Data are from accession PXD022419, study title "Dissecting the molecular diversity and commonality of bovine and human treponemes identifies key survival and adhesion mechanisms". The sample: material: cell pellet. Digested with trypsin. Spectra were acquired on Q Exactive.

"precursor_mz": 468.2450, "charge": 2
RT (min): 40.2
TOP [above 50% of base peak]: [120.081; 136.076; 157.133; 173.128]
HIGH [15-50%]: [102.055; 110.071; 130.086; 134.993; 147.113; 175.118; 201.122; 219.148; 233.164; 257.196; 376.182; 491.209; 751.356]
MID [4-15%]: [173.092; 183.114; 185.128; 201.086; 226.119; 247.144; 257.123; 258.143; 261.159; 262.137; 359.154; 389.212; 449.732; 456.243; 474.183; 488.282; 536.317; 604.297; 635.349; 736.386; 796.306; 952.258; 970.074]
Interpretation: AIFIDNDK
Chance of being right: 0.99
Calculated monoisotopic mass: 934.4760 Da
Backbone bonds with an ion: 6 of 7
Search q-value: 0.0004
Source protein: Divergent polysaccharide deacetylase (HMPREF9195_02049, A0AA87NKI6)
Observed mass: 934.475 Da
Order not shown by the fragments: A1-I2
Interpreted peaks:
m/z 157.133: a2
m/z 120.081: imm F
m/z 147.113: y1
m/z 491.209: y4
m/z 376.182: y3
m/z 233.164: internal IF-28
m/z 751.356: y6
m/z 130.086: y1-17
m/z 185.128: b2
m/z 604.297: y5
m/z 359.154: y3-17
m/z 262.137: y2
m/z 474.183: y4-17
m/z 261.159: internal IF